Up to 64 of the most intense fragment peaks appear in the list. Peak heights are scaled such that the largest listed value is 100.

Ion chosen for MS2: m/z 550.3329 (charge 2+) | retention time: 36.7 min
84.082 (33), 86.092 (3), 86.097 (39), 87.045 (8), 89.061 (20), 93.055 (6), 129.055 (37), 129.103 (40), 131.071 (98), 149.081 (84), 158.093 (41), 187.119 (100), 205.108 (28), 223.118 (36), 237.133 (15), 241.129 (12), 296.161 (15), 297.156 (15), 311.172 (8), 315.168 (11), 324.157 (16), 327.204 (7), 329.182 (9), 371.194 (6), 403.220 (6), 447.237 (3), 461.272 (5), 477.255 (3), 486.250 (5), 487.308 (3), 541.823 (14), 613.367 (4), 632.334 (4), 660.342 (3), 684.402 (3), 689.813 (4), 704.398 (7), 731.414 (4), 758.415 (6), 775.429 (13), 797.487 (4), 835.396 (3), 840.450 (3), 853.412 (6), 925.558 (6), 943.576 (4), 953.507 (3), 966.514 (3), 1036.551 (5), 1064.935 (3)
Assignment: RTLIEAIQR
P(correct): 95%
Formula: C47H86N16O14; Calculated monoisotopic mass: 1098.6509 Da; Share of listed intensity explained: 16%; Protein: 60S ribosomal protein L19 (PF3D7_0614500, C6KSY6); Protein positions: 135-143; Residues whose order the peaks leave open: T2-E5
Explained peaks: 86.097 [imm. L/I], 158.093 [y1-17], 241.129 [b2-17], 487.308 [y4], 541.823 [prec-17^2], 613.367 [b5], 684.402 [b6], 797.487 [b7], 925.558 [b8], 943.576 [y8]

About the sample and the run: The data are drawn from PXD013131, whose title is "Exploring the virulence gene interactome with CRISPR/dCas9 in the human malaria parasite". The sample was taken from Plasmodium falciparum 3D7. The sample: strain: 3D7. For digestion, trypsin was used. Fragmentation by HCD; spectra measured on Q Exactive HF-X.